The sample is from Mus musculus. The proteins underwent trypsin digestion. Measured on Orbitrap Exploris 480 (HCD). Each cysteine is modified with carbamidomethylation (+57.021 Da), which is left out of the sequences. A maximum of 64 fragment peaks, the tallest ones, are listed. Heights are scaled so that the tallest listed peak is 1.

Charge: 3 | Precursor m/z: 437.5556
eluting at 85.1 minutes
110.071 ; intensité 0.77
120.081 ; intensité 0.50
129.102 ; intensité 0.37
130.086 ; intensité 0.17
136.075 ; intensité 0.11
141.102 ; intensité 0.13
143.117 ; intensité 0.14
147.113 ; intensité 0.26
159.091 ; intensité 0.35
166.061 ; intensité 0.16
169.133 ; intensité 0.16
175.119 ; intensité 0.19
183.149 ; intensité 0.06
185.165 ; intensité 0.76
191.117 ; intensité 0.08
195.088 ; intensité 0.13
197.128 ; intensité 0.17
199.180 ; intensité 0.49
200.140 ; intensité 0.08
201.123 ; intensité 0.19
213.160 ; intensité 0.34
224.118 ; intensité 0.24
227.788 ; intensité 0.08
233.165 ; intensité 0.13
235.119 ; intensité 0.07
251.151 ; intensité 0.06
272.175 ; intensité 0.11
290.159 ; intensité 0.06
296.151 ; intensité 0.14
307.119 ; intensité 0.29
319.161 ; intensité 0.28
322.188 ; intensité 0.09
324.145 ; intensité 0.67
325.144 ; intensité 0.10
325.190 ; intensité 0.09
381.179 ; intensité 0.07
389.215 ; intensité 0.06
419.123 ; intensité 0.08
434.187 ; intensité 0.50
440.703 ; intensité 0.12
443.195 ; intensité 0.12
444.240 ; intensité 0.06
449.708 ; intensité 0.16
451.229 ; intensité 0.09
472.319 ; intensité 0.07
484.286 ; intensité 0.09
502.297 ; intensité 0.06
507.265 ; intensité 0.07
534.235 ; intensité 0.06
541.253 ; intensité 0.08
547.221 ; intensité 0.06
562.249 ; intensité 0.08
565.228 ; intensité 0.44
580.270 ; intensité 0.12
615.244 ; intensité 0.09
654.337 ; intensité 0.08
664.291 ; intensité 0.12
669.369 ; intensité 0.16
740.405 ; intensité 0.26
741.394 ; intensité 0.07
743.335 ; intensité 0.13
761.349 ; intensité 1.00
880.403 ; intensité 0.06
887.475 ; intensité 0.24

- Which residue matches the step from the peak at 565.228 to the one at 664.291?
  Gap: 99.063 | Match: valine (V) | Residue mass: 99.068

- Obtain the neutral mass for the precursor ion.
  The expression (m/z − 1.00728) × 3 evaluates to 1309.645 Da.

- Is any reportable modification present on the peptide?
  Yes, this peptide carries deamidation on N8.

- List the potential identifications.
  - LLWHPVMN(+0.98)GDK - very strong

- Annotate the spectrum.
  [(110.071, "immonium H"), (129.102, "y1-H2O+"), (130.086, "y1-NH3+"), (147.113, "y1+"), (159.091, "immonium W"), (169.133, "internal-PV-CO"), (197.128, "internal-PV"), (199.180, "a2+"), (235.119, "internal-HP"), (296.151, "internal-WH-CO"), (319.161, "y3+"), (324.145, "internal-WH"), (381.179, "y7++"), (419.123, "internal-MN(+0.98)GD"), (434.187, "y4+"), (440.703, "y8-H2O++"), (443.195, "internal-PVMN(+0.98)"), (449.708, "y8++"), (534.235, "y9-NH3++"), (547.221, "y5-H2O+"), (565.228, "y5+"), (615.244, "internal-PVMN(+0.98)GD"), (664.291, "y6+"), (743.335, "y7-H2O+"), (761.349, "y7+"), (880.403, "y8-H2O+")]

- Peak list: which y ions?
  y1, y3, y4, y5, y6, y7 and y8.